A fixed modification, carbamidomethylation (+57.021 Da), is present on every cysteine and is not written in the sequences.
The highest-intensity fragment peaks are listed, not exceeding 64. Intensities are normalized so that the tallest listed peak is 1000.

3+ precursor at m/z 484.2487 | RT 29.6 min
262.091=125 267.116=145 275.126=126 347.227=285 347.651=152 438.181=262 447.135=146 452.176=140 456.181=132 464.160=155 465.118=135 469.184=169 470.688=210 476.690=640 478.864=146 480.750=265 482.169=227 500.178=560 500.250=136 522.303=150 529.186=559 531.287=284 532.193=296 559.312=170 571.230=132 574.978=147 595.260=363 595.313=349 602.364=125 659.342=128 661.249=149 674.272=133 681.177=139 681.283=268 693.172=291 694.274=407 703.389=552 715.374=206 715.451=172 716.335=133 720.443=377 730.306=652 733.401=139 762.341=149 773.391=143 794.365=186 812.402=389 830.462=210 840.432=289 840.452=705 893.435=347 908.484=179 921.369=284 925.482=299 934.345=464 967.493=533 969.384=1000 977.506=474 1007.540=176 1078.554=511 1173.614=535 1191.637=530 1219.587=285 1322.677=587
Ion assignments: y6+ = 703.389, y7+ +H = 840.452, y8+ +H = 977.506, y9+ +T = 1078.554, y10+ +L = 1191.637, y11+ +M = 1322.677
ID: GAMLTHHNLLGMR - high, 90%
PTMs: none
Formula: C61H103N21O16S2
Calculated mass: 1449.7333 Da
Mass error: -6.2 ppm
Matched intensity: 18%
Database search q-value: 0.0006
Protein's organism: Caulobacter vibrioides
Neutral mass: 1449.724 Da
Residues whose order the peaks leave open: G1-A2, N8-R13

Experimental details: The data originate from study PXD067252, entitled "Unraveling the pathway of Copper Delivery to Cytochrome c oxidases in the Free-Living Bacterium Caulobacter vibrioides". Organism: Caulobacter vibrioides NA1000. Experimental condition: strain: NA1000; material: whole cells. The peptides result from digestion with trypsin. The peptides were measured on timsTOF Pro.